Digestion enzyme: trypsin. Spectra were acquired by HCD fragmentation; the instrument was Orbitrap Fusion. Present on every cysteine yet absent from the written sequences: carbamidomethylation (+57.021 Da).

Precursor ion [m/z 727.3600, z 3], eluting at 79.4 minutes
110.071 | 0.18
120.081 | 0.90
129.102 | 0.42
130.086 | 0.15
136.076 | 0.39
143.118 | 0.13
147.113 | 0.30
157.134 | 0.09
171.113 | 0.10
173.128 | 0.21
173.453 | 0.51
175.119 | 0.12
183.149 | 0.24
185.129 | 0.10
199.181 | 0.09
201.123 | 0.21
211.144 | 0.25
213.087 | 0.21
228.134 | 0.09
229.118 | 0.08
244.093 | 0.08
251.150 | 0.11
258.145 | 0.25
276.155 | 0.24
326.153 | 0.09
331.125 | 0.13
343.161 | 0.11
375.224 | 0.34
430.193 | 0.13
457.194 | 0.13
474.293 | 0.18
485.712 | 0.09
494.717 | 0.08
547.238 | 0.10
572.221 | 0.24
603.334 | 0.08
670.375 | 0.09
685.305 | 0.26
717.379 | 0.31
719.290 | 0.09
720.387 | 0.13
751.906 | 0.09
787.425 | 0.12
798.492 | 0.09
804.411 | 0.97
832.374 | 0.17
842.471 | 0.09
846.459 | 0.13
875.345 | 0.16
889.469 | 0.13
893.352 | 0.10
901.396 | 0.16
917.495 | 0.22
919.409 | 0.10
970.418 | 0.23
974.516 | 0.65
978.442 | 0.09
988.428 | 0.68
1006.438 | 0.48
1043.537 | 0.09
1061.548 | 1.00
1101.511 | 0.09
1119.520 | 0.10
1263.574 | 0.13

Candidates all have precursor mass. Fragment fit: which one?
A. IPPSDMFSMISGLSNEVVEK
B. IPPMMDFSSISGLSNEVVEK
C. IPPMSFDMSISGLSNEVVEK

B

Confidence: confident
Ions assigned:
120.081	imm(F)
129.102	y1-H2O
130.086	y1-NH3
143.118	internal GL-CO
147.113	y1
171.113	internal GL
173.128	internal SI-CO
183.149	a2
201.123	internal SI
211.144	b2
229.118	internal EV
244.093	internal NE
258.145	y2-H2O
276.155	y2
326.153	internal PPM
331.125	internal SNE
343.161	internal NEV
375.224	y3
430.193	internal SNEV
457.194	internal PPMM
474.293	y4
572.221	internal PPMMD
603.334	y5
685.305	b6
717.379	y6
719.290	internal PPMMDF
804.411	y7
832.374	b7
901.396	b8-H2O
917.495	y8
919.409	b8
974.516	y9
978.442	a9
988.428	b9-H2O
1006.438	b9
1043.537	y10-H2O
1061.548	y10
1101.511	b10-H2O
1119.520	b10
1263.574	b12